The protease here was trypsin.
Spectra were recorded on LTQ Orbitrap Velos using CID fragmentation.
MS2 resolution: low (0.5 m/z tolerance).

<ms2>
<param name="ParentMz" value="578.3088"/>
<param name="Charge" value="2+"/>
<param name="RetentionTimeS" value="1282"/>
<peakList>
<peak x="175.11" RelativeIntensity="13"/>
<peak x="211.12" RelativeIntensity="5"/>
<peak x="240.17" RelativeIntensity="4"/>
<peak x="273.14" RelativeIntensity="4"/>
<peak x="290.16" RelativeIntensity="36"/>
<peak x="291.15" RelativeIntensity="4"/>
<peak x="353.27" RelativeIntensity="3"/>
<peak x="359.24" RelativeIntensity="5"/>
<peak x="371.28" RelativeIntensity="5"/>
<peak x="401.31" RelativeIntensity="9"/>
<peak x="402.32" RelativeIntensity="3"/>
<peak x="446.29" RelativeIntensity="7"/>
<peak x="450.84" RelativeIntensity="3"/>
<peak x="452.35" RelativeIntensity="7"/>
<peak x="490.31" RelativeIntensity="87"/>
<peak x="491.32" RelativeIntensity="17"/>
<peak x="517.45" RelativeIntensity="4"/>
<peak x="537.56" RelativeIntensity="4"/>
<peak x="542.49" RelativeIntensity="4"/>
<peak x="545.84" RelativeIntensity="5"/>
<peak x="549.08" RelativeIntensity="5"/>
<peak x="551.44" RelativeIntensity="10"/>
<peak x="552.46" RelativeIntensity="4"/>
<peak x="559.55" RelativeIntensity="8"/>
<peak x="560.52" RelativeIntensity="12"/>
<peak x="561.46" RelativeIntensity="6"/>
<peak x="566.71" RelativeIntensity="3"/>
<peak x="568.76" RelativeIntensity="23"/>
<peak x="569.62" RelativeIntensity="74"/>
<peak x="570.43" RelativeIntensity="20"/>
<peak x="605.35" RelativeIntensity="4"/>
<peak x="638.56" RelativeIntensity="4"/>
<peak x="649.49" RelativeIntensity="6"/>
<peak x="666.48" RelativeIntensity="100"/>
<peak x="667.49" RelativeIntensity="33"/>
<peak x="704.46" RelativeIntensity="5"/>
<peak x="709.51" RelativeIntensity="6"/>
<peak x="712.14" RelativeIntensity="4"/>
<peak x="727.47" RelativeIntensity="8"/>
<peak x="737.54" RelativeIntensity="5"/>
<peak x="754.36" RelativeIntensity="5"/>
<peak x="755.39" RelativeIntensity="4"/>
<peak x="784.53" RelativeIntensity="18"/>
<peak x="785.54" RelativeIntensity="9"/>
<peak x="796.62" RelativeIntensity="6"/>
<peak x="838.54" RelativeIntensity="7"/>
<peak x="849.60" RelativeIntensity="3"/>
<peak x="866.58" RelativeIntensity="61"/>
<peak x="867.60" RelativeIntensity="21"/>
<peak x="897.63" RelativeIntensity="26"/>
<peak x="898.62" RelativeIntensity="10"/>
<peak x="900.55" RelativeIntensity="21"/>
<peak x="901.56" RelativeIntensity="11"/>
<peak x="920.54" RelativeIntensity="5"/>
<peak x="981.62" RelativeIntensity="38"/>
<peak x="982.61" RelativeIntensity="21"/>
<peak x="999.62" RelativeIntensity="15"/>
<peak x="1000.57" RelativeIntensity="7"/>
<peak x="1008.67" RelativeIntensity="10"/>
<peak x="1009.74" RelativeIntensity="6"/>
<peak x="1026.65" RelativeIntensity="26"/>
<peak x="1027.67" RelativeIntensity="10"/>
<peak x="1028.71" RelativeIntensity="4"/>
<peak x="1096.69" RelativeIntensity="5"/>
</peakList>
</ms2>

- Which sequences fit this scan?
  {"RVPVVDAEDR": "near certain, 99%"}

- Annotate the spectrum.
  175.11 → y1+
273.14 → y2-NH3+
290.16 → y2+
353.27 → b3+
401.31 → y3-H2O+
450.84 → y8++
452.35 → b4+
490.31 → y4+
491.32 → y4+ isotope
551.44 → b5+
552.46 → b5+ isotope
569.62 → precursor-H2O++
605.35 → y5+
638.56 → a6+
649.49 → b6-NH3+
666.48 → b6+
667.49 → b6+ isotope
704.46 → y6+
709.51 → a7+
737.54 → b7+
838.54 → a8+
849.60 → b8-NH3+
866.58 → b8+
867.60 → b8+ isotope
900.55 → y8+
901.56 → y8+ isotope
981.62 → b9+
999.62 → y9+
1000.57 → y9+ isotope

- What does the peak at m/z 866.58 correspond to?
  The ion b8+ accounts for m/z 866.58: the first 8 residues (RVPVVDAE), charge 1+.

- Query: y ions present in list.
  y1, y2, y4, y5, y6, y8 and y9.

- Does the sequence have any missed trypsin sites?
  1 found, after R1.

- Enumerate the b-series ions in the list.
  b3, b4, b5, b6, b7, b8 and b9.